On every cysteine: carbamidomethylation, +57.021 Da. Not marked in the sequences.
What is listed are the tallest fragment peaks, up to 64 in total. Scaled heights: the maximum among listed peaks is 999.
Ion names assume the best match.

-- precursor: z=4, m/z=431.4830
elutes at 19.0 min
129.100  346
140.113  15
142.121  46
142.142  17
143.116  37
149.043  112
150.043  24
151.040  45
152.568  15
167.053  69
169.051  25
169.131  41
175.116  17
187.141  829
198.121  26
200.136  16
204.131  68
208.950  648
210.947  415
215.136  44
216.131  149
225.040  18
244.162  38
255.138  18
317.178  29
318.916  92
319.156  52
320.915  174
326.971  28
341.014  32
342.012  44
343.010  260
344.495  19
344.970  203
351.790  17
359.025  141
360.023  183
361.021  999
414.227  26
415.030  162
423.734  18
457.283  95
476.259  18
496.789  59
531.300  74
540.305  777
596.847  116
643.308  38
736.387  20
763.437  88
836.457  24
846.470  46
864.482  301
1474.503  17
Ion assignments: 175.116 y1, 198.121 b2-H2O, 216.131 b2, 496.789 y8 2+, 531.300 y9-H2O 2+, 540.305 y9 2+, 846.470 y7-NH3
Putative peptide: SKQSNVSEHLVEIPR [0.85]
Mods: none; Error: -1.8 ppm; Bond coverage: 4 of 14; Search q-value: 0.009; Precursor neutral mass: 1721.903 Da; Order taken from the database: S1-K2, Q3-V6, E8-P14

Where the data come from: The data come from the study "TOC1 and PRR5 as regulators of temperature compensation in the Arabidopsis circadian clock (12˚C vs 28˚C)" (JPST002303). Source species: Arabidopsis thaliana. Proteolysis: trypsin. The mass spectrometer used was Orbitrap Exploris 480, with HCD as the fragmentation method.